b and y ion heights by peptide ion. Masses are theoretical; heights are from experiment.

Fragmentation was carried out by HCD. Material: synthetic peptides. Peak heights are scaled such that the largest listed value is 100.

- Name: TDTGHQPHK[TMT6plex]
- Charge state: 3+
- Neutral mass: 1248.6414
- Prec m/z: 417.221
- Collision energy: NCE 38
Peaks
217.08   21 (b2)
257.17   20 (y2^2+)
305.70   8 (y3^2+)
376.28   60 (y1)
438.26   4 (y5^2+)
466.77   5 (y6^2+)
513.33   35 (y2)
517.29   3 (y7^2+)
574.80   1 (y8^2+)
610.39   100 (y3)
738.45   2 (y4)

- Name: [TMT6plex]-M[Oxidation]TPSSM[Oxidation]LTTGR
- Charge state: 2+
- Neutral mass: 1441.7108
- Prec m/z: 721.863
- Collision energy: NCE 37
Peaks
175.12   35 (y1)
232.14   18 (y2)
333.19   16 (y3)
377.21   39 (b1)
434.24   11 (y4)
478.25   27 (b2)
483.24   3 (y9^2+)
547.32   15 (y5)
662.34   8 (b4)
694.36   3 (y6)
749.37   10 (b5)
781.39   6 (y7)
896.41   10 (b6)
965.47   100 (y9)
1009.49   5 (b7)
1066.52   19 (y10)
1110.54   3 (b8)

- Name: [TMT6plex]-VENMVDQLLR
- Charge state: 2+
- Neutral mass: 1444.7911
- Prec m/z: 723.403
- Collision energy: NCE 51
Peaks
175.12   94 (y1)
288.20   12 (y2)
329.24   36 (b1)
401.29   6 (y3)
458.28   46 (b2)
529.35   34 (y4)
572.32   100 (b3)
644.37   3 (y5)
703.36   47 (b4)
743.44   2 (y6)
802.43   8 (b5)
874.48   1 (y7)
917.46   26 (b6)
988.52   1 (y8)
1045.52   1 (b7)

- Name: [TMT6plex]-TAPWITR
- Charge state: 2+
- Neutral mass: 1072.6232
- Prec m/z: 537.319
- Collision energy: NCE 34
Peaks
175.12   100 (y1)
276.17   10 (y2)
331.22   31 (b1)
336.70   2 (y5^2+)
389.25   3 (y3)
402.26   56 (b2)
499.31   6 (b3)
575.33   2 (y4)
672.38   25 (y5)
685.39   57 (b4)
743.42   19 (y6)
798.47   30 (b5)
899.52   16 (b6)

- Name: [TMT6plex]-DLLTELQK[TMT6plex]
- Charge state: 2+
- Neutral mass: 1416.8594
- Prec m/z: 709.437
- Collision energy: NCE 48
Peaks
345.20   100 (b1)
376.28   16 (y1)
458.28   38 (b2)
504.33   5 (y2)
571.37   18 (b3)
617.42   4 (y3)
672.41   8 (b4)
801.46   5 (b5)

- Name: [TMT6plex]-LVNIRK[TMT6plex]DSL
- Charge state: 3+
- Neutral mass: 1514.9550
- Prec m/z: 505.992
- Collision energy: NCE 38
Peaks
132.10   10 (y1)
219.13   10 (y2)
343.25   55 (b1)
413.28   21 (b5^2+)
424.26   3 (y5^2+)
442.32   55 (b2)
480.81   7 (y6^2+)
537.83   10 (y7^2+)
556.37   100 (b3)
587.36   45 (y8^2+)
669.45   21 (b4)
691.42   38 (y4)
825.55   3 (b5)

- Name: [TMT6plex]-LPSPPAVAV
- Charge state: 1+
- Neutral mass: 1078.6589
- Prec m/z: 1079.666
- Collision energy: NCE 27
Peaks
343.25   39 (b1)
440.31   5 (b2)
456.28   3 (y5)
527.34   38 (b3)
553.33   100 (y6)
624.39   1 (b4)
640.37   2 (y7)
737.42   78 (y8)
792.48   14 (b6)
891.55   38 (b7)
962.59   20 (b8)

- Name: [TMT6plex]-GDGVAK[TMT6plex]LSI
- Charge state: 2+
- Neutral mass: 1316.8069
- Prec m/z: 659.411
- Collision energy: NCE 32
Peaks
219.13   2 (y2)
287.19   11 (b1)
402.22   92 (b2)
459.24   8 (b3)
493.81   62 (b6^2+)
550.35   100 (b7^2+)
558.31   22 (b4)
593.86   86 (b8^2+)
629.35   14 (b5)
689.48   14 (y4)
760.51   19 (y5)
859.58   3 (y6)
916.60   43 (y7)
1031.63   6 (y8)

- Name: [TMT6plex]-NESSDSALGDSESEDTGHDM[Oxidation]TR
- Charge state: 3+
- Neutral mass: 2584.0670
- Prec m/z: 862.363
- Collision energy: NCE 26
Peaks
175.12   10 (y1)
276.17   11 (y2)
338.15   8 (y5^2+)
366.66   13 (y6^2+)
417.18   50 (y7^2+)
423.20   15 (y3)
474.70   16 (y8^2+)
538.23   24 (y4)
582.73   50 (y10^2+)
675.29   11 (y5)
690.77   35 (y12^2+)
732.31   26 (y6)
748.28   11 (y13^2+)
762.35   29 (b5)
776.79   32 (y14^2+)
833.36   42 (y7)
849.38   18 (b6)
912.37   21 (y17^2+)
920.42   100 (b7)
948.38   23 (y8)
1024.43   23 (b18^2+)
1033.50   39 (b8)
1077.43   26 (y9)
1081.94   34 (b19^2+)
1090.52   13 (b9)
1164.46   35 (y10)
1205.55   39 (b10)
1292.58   15 (b11)
1293.50   11 (y11)
1380.53   13 (y12)
1421.62   13 (b12)
1552.58   21 (y14)

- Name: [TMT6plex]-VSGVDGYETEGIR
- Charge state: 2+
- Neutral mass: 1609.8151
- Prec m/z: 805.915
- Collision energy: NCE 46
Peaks
175.12   100 (y1)
288.20   6 (y2)
329.24   46 (b1)
345.22   62 (y3)
416.27   25 (b2)
473.29   44 (b3)
474.27   12 (y4)
572.36   23 (b4)
575.31   21 (y5)
687.39   50 (b5)
704.36   3 (y6)
744.41   57 (b6)
867.42   2 (y7)
907.47   14 (b7)
924.44   47 (y8)
1036.51   8 (b8)
1039.47   4 (y9)
1195.56   3 (y11)
1282.59   3 (y12)

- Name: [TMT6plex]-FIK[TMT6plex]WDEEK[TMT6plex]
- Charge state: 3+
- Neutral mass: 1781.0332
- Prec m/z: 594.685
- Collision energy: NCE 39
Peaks
376.28   38 (y1)
377.24   53 (b1)
424.29   27 (b3^2+)
490.32   23 (b2)
505.32   24 (y2)
517.33   11 (b4^2+)
574.85   100 (b5^2+)
634.36   62 (y3)
639.37   14 (b6^2+)
646.87   26 (y6^2+)
703.41   24 (y7^2+)
703.89   23 (b7^2+)
749.39   22 (y4)
847.58   3 (b3)
935.47   21 (y5)
1148.69   3 (b5)